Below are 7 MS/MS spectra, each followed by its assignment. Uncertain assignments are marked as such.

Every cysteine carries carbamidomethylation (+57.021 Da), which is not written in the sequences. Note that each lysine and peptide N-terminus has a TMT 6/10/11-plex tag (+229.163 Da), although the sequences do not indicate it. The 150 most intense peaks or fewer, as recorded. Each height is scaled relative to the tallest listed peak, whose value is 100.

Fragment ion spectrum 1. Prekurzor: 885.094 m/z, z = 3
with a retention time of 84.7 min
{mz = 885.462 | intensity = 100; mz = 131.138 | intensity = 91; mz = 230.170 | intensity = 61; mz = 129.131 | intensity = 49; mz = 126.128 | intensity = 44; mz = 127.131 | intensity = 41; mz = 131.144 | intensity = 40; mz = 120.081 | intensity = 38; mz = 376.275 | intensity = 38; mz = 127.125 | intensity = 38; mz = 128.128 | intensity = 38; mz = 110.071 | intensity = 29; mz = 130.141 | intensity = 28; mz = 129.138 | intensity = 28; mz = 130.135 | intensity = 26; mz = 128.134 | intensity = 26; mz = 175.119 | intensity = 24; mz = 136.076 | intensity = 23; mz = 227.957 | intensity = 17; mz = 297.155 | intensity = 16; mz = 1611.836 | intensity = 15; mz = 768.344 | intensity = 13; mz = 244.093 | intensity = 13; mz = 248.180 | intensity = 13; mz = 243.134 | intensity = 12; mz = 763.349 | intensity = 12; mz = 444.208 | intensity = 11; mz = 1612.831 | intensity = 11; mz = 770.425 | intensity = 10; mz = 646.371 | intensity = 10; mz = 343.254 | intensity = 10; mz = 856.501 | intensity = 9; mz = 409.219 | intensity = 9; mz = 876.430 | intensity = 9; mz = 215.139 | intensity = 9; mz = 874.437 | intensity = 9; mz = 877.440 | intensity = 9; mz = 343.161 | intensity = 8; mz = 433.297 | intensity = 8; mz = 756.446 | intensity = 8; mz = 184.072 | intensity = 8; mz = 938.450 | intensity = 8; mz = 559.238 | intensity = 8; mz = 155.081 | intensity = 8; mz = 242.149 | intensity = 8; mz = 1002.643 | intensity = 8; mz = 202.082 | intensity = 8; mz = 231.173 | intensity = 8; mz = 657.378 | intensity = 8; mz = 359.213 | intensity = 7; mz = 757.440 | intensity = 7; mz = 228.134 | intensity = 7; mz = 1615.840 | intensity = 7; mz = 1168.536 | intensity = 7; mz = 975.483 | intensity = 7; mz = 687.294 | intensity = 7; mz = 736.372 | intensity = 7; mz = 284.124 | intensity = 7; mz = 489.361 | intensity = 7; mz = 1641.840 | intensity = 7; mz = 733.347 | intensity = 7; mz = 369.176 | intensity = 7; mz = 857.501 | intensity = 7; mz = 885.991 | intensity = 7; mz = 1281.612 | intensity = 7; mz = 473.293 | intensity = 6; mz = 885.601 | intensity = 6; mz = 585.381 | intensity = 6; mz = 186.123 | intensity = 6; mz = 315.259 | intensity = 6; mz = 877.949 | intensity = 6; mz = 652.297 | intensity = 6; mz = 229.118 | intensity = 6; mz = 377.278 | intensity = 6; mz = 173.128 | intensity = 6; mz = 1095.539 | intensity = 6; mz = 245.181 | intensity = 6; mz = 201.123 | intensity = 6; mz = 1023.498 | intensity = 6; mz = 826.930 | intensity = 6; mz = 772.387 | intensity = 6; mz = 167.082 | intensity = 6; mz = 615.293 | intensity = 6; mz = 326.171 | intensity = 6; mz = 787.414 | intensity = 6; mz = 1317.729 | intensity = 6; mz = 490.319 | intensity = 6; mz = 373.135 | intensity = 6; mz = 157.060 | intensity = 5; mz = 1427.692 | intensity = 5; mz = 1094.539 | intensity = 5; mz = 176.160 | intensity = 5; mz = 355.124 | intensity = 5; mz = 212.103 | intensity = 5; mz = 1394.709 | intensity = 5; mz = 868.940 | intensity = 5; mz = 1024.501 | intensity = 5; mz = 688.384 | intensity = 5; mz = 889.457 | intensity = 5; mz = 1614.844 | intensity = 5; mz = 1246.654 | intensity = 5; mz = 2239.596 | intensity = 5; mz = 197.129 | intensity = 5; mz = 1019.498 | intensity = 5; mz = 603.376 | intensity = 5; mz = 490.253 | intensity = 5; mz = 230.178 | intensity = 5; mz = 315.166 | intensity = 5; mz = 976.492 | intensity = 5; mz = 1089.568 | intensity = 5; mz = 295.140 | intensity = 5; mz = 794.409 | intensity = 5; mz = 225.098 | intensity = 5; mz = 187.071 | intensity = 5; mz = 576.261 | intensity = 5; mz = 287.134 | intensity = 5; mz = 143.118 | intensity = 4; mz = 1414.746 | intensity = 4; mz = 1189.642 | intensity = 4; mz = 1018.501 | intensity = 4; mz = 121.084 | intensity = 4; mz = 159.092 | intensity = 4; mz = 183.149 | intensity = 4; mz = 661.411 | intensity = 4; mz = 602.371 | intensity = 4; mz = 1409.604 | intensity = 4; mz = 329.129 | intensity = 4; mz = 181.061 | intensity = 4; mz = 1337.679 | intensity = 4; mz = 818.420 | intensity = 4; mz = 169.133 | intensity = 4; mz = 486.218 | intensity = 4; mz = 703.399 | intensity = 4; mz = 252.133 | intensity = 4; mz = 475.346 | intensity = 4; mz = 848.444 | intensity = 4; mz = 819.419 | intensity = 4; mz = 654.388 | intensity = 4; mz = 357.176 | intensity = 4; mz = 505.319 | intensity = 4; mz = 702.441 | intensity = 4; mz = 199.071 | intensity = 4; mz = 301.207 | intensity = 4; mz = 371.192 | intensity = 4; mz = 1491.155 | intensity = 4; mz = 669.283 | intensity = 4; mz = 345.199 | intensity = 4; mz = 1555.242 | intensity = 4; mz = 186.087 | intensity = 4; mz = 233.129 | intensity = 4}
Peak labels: 120.081 -> imm. F, 121.084 -> imm. F isotope, 126.128 -> tag reporter, 127.125 -> tag reporter, 127.131 -> tag reporter, 128.128 -> tag reporter, 128.134 -> tag reporter, 129.131 -> tag reporter, 129.138 -> tag reporter, 130.135 -> tag reporter, 130.141 -> tag reporter, 131.138 -> tag reporter, 131.144 -> tag reporter, 175.119 -> y1, 230.170 -> cleaved tag, 231.173 -> cleaved tag isotope, 287.134 -> y2-NH3, 733.347 -> y6, 763.349 -> b5, 848.444 -> a6, 876.430 -> b6, 877.440 -> b6 isotope, 1023.498 -> b7, 1024.501 -> b7 isotope, 1094.539 -> b8, 1095.539 -> b8 isotope
Top hit: SGEMELFAINDLQNEAEQTER (0.60)

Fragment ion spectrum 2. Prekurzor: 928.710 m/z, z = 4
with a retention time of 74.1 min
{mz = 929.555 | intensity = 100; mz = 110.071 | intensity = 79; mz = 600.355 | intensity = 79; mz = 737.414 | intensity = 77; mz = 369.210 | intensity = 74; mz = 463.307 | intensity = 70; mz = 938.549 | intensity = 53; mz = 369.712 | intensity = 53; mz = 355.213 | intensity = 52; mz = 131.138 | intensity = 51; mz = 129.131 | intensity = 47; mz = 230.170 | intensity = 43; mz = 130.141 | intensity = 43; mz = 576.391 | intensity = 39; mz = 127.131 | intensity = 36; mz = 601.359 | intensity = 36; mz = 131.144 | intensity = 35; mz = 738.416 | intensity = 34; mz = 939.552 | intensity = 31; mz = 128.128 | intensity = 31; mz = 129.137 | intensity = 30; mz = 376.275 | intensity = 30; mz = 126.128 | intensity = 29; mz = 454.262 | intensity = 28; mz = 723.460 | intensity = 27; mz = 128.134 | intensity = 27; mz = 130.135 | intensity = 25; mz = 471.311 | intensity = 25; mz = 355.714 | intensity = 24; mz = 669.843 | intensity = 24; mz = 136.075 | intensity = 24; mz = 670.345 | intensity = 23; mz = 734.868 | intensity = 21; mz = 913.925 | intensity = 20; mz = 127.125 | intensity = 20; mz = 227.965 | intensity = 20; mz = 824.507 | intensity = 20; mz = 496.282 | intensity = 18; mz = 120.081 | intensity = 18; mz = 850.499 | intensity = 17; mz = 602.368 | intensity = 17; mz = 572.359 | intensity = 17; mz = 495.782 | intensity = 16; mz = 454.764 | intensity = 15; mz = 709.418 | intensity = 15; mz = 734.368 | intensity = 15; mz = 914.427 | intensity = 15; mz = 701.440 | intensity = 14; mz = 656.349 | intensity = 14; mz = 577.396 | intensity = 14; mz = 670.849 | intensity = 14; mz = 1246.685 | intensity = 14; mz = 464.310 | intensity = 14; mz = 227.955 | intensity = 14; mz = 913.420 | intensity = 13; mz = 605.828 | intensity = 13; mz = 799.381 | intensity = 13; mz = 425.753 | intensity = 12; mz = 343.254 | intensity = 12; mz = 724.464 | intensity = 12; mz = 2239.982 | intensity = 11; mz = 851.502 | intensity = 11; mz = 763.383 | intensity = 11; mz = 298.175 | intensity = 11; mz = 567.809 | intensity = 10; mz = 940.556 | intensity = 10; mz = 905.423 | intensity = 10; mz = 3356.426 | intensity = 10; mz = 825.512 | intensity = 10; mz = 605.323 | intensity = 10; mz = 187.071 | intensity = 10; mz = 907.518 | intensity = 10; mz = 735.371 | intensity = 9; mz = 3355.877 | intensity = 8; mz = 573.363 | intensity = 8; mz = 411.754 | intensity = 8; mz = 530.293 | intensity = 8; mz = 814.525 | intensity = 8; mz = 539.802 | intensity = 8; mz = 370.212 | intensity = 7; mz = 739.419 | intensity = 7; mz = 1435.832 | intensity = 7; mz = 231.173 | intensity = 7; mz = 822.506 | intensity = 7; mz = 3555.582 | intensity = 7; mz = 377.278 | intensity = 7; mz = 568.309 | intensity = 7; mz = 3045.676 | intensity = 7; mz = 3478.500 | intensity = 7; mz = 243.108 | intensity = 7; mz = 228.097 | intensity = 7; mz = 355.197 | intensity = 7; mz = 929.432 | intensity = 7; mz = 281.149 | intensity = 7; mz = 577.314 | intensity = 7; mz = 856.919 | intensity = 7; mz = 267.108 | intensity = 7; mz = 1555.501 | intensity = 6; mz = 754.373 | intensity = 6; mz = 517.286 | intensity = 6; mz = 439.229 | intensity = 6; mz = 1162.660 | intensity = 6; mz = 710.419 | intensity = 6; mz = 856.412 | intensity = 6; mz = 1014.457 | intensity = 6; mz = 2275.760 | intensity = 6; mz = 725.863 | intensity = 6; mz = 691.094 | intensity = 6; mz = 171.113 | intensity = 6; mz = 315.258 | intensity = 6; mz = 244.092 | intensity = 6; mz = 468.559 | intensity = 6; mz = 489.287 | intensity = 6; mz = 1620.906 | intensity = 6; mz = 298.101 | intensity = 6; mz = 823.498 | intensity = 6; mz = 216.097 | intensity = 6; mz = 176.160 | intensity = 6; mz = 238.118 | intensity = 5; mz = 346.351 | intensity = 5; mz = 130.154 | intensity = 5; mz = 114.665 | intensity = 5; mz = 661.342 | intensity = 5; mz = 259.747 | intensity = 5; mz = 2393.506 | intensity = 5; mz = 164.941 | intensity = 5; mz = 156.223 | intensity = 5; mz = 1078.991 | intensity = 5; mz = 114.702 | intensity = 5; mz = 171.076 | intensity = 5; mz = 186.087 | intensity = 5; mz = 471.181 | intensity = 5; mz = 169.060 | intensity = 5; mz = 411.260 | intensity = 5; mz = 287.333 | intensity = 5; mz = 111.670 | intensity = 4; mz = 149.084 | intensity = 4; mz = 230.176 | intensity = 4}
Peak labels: no ion series assigned
Top hit: unassigned

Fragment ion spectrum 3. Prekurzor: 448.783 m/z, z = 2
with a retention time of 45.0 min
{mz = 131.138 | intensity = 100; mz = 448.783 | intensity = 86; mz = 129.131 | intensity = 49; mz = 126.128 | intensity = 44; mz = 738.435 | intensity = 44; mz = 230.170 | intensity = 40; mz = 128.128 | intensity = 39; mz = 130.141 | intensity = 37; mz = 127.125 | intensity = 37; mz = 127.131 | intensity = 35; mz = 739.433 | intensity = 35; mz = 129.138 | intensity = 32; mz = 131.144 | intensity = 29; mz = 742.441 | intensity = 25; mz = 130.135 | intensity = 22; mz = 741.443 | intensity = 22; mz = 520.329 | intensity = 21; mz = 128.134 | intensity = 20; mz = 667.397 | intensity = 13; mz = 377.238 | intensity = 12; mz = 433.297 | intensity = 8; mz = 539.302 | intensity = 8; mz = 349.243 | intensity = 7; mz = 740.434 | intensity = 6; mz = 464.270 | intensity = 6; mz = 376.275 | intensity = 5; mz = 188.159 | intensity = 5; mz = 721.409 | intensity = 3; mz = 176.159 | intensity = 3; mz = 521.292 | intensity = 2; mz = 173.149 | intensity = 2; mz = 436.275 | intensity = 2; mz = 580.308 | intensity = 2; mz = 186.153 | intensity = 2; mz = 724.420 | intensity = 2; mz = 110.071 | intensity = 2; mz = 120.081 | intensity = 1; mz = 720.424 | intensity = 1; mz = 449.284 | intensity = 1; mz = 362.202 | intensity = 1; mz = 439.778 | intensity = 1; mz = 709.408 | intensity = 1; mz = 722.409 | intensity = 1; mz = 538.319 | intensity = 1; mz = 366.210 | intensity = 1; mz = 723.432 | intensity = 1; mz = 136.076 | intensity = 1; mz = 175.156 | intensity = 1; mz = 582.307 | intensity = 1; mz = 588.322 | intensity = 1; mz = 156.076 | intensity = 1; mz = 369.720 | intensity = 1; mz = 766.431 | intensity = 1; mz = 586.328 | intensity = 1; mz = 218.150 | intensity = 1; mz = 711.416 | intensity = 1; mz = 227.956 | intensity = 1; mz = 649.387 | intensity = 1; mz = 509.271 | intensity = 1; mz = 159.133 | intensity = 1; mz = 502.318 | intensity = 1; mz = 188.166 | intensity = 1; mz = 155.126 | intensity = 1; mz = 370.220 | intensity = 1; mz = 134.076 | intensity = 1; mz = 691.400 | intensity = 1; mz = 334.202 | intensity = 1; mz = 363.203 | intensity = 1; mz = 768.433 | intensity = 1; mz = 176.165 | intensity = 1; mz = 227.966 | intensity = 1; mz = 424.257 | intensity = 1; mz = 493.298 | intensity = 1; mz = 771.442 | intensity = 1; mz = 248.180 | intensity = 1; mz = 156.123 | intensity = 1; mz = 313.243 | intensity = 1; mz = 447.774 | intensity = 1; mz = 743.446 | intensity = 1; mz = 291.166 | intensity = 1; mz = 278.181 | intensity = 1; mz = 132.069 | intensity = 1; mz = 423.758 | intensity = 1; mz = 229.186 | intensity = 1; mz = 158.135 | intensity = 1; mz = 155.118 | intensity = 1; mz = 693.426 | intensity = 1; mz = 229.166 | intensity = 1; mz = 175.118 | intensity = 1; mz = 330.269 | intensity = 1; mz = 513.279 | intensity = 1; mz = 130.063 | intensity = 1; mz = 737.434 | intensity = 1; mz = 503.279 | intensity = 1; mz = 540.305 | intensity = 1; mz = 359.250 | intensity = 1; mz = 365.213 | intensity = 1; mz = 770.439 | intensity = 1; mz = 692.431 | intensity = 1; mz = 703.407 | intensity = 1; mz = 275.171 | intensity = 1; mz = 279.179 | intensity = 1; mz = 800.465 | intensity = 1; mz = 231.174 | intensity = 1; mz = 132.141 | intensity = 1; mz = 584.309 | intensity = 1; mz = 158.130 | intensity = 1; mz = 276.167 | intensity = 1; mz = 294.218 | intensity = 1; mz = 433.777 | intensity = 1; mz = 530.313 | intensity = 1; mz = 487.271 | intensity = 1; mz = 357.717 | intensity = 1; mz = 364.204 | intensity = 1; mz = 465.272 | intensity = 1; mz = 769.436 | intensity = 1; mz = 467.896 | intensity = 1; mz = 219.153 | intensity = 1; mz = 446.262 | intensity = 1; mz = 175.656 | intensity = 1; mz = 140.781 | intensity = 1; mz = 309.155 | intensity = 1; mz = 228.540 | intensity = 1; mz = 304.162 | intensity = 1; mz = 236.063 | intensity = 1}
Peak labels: no ion series assigned
Top hit: no reliable match

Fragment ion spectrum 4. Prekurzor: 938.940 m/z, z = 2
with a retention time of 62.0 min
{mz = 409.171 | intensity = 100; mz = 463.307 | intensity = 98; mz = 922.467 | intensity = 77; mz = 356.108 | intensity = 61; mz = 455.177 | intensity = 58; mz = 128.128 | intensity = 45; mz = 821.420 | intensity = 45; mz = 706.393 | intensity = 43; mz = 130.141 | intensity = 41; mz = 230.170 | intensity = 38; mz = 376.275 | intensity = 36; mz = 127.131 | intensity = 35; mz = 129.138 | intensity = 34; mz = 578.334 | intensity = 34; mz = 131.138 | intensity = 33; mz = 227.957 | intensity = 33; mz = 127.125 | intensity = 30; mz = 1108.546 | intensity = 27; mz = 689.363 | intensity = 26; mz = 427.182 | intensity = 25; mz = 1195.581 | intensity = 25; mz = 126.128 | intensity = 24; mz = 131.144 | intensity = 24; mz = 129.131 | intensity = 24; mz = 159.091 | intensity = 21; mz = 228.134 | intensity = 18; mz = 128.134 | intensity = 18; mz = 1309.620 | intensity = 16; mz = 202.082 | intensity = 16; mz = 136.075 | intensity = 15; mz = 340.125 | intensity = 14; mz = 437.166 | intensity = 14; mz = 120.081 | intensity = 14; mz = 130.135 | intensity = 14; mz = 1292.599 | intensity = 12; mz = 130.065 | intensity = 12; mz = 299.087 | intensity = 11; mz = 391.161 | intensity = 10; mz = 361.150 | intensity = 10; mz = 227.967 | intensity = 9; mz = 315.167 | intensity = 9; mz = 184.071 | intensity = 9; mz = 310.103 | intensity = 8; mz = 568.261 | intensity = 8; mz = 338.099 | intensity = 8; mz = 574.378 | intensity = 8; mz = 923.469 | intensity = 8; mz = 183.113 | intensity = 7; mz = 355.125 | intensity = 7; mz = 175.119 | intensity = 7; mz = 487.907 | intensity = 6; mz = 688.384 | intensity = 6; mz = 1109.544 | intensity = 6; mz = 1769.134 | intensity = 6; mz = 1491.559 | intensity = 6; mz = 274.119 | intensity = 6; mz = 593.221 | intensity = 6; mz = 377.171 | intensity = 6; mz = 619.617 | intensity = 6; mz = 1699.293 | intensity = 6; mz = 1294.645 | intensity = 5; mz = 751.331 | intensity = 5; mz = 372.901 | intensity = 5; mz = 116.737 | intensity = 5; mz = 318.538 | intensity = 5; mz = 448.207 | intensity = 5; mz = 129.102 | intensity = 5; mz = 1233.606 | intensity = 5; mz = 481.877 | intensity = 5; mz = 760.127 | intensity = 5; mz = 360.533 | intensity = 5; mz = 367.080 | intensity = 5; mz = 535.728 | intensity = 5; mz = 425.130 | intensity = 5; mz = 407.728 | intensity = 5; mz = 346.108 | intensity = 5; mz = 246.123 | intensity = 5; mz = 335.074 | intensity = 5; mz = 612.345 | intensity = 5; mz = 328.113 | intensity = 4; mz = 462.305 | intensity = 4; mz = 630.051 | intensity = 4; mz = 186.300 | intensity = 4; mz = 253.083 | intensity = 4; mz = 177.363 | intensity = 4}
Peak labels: no ion series assigned
Top hit: no reliable match

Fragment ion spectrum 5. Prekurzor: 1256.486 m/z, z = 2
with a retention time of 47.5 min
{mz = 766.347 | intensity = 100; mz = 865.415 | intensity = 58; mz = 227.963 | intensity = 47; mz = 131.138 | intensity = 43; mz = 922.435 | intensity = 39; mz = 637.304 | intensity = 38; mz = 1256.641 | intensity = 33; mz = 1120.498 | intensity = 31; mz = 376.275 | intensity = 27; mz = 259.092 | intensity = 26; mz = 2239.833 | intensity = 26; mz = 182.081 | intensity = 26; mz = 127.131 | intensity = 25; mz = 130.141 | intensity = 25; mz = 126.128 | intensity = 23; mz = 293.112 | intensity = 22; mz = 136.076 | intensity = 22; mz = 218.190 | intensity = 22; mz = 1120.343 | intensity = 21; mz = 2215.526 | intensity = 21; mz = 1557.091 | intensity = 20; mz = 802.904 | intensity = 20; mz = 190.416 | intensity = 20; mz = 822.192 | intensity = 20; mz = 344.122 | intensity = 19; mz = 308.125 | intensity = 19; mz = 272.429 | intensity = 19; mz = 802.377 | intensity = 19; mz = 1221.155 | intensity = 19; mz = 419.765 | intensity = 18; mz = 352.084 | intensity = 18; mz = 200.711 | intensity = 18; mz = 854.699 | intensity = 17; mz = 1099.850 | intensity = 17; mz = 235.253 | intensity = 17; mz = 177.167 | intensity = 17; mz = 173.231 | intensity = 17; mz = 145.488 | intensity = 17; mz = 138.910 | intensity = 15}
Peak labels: no ion series assigned
Top hit: no reliable match

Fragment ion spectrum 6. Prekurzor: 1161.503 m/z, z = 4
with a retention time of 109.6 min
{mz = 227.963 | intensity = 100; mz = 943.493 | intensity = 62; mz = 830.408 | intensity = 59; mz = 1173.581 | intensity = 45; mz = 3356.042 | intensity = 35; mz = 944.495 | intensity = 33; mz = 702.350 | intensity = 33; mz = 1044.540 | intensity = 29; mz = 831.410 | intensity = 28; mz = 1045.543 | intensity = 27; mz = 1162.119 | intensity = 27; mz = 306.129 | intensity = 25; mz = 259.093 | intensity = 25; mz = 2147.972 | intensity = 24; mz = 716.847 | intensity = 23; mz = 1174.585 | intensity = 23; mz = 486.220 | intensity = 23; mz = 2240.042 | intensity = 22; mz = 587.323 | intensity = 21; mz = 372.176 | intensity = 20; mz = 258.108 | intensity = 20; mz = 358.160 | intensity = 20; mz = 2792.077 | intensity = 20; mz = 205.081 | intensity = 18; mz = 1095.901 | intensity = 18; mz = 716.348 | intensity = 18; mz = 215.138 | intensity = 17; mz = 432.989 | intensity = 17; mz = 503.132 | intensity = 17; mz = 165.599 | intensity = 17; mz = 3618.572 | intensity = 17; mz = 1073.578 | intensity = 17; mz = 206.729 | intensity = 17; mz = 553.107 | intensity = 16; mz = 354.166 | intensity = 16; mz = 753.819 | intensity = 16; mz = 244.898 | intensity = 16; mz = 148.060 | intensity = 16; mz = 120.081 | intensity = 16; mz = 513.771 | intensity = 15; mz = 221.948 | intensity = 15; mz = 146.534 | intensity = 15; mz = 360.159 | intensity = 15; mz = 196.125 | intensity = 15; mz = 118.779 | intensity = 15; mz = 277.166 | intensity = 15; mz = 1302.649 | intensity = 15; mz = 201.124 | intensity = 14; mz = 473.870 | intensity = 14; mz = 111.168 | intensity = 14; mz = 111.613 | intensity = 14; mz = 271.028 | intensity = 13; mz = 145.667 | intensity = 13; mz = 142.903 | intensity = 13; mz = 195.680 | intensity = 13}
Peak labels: no ion series assigned
Top hit: not identified

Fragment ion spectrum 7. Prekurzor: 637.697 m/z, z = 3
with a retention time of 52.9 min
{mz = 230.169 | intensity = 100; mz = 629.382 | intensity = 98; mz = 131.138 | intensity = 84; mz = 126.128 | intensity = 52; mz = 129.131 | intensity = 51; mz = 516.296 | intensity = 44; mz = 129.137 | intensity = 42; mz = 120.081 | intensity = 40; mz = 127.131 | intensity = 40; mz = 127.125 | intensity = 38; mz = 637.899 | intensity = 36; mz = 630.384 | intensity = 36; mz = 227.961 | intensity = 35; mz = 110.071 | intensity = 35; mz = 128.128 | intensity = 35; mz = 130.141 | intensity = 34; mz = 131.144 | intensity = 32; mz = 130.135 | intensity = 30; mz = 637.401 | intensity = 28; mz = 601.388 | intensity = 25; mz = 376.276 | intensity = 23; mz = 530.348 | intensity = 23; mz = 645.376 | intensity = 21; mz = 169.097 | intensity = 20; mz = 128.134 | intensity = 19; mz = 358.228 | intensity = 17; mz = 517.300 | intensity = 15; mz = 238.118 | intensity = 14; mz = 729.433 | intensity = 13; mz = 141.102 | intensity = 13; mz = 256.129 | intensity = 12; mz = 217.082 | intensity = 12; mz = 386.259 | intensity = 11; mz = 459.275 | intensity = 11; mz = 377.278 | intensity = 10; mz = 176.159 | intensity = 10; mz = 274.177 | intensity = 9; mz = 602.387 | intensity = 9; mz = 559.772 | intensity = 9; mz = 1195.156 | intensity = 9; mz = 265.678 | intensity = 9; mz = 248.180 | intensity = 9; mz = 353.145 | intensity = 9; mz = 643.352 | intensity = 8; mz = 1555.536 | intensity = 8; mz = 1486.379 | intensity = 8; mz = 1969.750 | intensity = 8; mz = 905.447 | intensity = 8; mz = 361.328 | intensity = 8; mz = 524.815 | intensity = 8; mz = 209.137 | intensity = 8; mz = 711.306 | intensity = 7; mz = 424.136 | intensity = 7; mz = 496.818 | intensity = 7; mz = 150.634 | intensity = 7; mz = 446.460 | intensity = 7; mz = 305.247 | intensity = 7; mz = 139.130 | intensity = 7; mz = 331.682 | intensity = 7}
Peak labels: no ion series assigned
Top hit: none found

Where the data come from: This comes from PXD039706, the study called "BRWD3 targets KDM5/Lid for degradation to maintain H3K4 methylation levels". The sample material stems from Drosophila melanogaster. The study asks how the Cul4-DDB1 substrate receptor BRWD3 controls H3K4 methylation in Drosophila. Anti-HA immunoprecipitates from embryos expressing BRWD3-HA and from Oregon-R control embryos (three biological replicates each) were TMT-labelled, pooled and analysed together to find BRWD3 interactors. The sample: material: embryos; time: 18-24 h after egg laying; extract: anti-HA immunoprecipitation; mixed conditions: BRWD3-HA IP and Oregon-R control IP, 3 replicates each. Digested with trypsin. The fragmentation method was HCD, and the measurements were made on Orbitrap Fusion.